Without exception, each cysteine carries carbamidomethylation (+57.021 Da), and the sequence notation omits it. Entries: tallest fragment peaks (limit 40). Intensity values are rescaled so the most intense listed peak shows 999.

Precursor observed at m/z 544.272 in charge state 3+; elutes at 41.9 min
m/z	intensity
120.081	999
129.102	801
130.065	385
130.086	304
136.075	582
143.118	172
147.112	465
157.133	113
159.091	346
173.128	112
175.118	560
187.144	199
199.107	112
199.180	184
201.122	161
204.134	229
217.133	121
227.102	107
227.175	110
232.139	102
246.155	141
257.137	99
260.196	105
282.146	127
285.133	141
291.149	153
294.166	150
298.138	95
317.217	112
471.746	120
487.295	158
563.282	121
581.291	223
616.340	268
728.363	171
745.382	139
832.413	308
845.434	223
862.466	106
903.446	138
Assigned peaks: {"175.12": "y1", "246.16": "y2", "487.30": "y4", "616.34": "y5", "745.38": "y6", "832.41": "y7", "903.45": "y8", "294.17": "b2", "581.29": "b4", "291.15": "b4²⁺", "728.36": "b5", "563.28": "b4-H2O", "282.15": "b4-H2O²⁺", "120.08": "imm. F", "159.09": "imm. W"}
Likeliest peptide: RHWTFASEEQLAR
ID confidence: confident
Share of listed intensity explained: 43%
Bond coverage: 9 of 12
Protein: Cyclin-H (Ccnh, Q61458)
Residues: 9-21
Order taken from the database: R1-H2, W3-T4, Q10-L11

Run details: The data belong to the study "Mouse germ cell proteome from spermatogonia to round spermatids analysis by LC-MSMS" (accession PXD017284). The sample comes from Mus musculus. The sample: material: male germ cells; fraction: fraction 3. The proteins were cleaved with trypsin. The instrument in this experiment was Q Exactive HF; ions were fragmented by HCD.